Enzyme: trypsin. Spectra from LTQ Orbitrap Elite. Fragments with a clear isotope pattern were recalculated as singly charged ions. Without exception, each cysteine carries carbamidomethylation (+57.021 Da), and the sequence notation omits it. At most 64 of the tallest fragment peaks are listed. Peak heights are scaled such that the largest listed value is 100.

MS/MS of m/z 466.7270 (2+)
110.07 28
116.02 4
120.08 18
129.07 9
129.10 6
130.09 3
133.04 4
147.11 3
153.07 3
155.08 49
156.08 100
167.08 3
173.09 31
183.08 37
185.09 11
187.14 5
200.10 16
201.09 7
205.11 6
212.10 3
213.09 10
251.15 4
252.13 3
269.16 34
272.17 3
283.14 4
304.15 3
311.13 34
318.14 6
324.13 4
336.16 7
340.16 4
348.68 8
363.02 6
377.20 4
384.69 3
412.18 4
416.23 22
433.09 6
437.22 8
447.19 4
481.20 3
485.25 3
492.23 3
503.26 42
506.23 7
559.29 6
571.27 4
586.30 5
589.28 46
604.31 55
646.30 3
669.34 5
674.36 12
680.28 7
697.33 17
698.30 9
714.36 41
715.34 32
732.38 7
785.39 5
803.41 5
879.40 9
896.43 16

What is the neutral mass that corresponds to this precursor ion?
From (m/z − 1.00728) × 2 we get 931.439 Da.

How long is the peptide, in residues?
It contains 8 residues.

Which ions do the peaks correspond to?
156.08 is y1 +H; 269.16 is y2 +L; 416.23 is y3 +F; 503.26 is y4 +S; 252.13 is y4(2+); 604.31 is y5 +T; 732.38 is y6 +Q; 803.41 is y7 +A; 201.09 is b2 +EA; 251.15 is y2-18; 485.25 is y4-18; 586.30 is y5-18; 714.36 is y6-18; 715.34 is y6-17; 785.39 is y7-18; 183.08 is b2-18; 311.13 is b3-18; 412.18 is b4-18; 173.09 is a2; 200.10 is int AQ; 318.14 is int TSF-18; 336.16 is int TSF; 110.07 is imm(H); 120.08 is imm(F)

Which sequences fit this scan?
EAQTSFLH [almost certain, 99%]